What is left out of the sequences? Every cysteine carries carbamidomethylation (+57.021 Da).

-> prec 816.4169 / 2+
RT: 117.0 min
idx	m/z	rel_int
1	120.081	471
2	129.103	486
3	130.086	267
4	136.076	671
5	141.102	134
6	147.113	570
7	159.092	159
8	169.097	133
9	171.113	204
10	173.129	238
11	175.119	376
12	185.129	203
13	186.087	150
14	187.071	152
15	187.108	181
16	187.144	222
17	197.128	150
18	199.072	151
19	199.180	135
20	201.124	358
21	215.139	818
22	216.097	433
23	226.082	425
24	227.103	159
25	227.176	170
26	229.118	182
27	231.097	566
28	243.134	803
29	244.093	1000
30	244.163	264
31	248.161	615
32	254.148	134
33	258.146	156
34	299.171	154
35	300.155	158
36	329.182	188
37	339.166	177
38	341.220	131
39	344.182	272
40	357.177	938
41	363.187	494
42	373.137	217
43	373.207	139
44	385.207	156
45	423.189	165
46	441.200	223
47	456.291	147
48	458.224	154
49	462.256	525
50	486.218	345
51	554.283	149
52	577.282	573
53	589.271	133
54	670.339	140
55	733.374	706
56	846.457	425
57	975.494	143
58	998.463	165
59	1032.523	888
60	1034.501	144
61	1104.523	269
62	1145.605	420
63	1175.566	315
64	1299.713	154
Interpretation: LENELGELGVDVDTK at M+1 [probable, 90%]
PTMs: none
Stretches of unproven order: L1-E2, G9-V10
Assignments: 129.103 y1-H2O, 130.086 y1-NH3, 147.113 y1, 171.113 LG internal, 187.071 GE internal, 215.139 a2, 216.097 EN-CO internal, 226.082 EN-H2O internal, 243.134 b2, 244.093 EN internal, 248.161 y2, 300.155 ELG internal, 329.182 a3, 339.166 b3-H2O, 357.177 b3, 363.187 y3, 373.137 ENE internal, 385.207 LGVD internal, 458.224 a4, 462.256 y4, 486.218 b4, 577.282 y5, 733.374 y7, 846.457 y8, 975.494 y9, 1032.523 y10, 1145.605 y11

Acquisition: Species in the dataset: Caenorhabditis elegans and Homo sapiens. The proteins had been digested by trypsin. The peptide ions were fragmented by HCD; the mass spectrometer was Q Exactive HF.